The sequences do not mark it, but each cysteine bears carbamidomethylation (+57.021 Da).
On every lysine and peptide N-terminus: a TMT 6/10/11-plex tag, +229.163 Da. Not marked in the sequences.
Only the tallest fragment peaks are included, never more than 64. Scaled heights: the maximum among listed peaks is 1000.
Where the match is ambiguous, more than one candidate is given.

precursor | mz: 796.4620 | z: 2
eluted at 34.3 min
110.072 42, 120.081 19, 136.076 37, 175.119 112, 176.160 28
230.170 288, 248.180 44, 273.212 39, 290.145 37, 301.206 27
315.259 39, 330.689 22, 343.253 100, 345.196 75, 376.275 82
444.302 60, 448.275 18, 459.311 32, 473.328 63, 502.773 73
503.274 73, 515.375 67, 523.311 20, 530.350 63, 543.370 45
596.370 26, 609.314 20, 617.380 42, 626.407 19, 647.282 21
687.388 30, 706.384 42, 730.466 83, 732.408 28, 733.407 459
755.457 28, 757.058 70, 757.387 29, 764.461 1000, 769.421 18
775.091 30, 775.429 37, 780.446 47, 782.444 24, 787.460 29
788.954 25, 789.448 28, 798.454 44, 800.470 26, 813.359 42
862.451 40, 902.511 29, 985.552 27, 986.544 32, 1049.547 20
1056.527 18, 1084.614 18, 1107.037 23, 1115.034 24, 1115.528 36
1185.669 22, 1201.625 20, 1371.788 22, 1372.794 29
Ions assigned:
376.275  y1 +K
473.328  y2 +P
530.350  y3 +G
617.380  y4 +S
730.466  y5 +L
902.511  y7 +GD
1049.547  y8 +M[Oxidation]
343.253  b1 +L
444.302  b2 +T
543.370  b3 +V
862.451  b6 +M[Oxidation]GD
985.552  y8-CH4SO
1084.614  y9-CH4SO
1185.669  y10-CH4SO
626.407  b4-CH4SO
798.454  b6-CH4SO
315.259  a1
515.375  a3
764.461  parent-CH4SO++
787.460  parent-H2O++
230.170  intact tag
Proposed sequence: LTVM[Oxidation]GDLSGPK
Chance of being right: 0.99
Elemental formula: C64[13C]8H124N14[15N]2O21S
Monoisotopic mass: 1590.9057 Da
Error: +2.4 ppm
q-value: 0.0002
Species: Oceanidesulfovibrio marinus
Measured neutral mass: 1590.909 Da

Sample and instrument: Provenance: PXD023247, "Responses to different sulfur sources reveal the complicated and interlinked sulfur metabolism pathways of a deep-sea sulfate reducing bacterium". The origin of the sample is Oceanidesulfovibrio marinus. Proteins were digested with trypsin. Acquisition: HCD on Q Exactive Plus.